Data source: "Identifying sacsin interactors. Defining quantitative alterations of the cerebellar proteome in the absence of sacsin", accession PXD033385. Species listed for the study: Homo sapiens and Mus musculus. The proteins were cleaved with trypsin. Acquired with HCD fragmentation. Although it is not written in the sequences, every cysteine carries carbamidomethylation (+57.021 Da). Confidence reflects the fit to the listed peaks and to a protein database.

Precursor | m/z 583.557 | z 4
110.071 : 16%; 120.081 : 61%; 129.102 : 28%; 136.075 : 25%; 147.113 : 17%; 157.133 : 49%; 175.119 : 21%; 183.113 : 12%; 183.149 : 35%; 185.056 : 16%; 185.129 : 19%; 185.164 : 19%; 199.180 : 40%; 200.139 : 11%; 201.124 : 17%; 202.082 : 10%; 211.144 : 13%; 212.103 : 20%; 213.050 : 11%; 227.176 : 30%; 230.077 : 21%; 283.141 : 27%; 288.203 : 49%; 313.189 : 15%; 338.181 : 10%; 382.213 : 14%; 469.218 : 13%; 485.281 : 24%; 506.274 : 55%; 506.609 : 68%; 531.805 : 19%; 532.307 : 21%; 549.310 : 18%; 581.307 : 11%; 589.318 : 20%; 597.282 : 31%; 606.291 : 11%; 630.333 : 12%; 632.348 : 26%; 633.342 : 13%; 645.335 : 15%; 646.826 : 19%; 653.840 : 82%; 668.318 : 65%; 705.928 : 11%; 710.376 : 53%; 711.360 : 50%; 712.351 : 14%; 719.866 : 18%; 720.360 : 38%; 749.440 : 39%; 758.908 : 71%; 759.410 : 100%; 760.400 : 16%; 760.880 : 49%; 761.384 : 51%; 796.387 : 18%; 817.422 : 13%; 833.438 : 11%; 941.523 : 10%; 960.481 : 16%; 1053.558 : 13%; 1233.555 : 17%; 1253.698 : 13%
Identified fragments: y1 +R = 175.119 | y2 +Y = 338.181 | y3 +M = 469.218 | y4 +Q = 597.282 | y5 +A = 668.318 | y6 +Q = 796.387 | y16^2 = 960.481 | b2 +AL = 185.129 | b3 +Q = 313.189 | b11 = 1253.698 | b14-H2O^2 = 759.410 | a2 = 157.133 | internal PNA = 283.141 | immonium Y = 136.075
Best hit: ALQVGCLLRLEPNAQAQMYR
ID confidence: confident, 99%
Modifications: only the fixed ones
Elemental formula: C100H167N31O29S2
Calculated mass: 2330.1987 Da
Intensity explained: 24%
Bond coverage: 10 of 19
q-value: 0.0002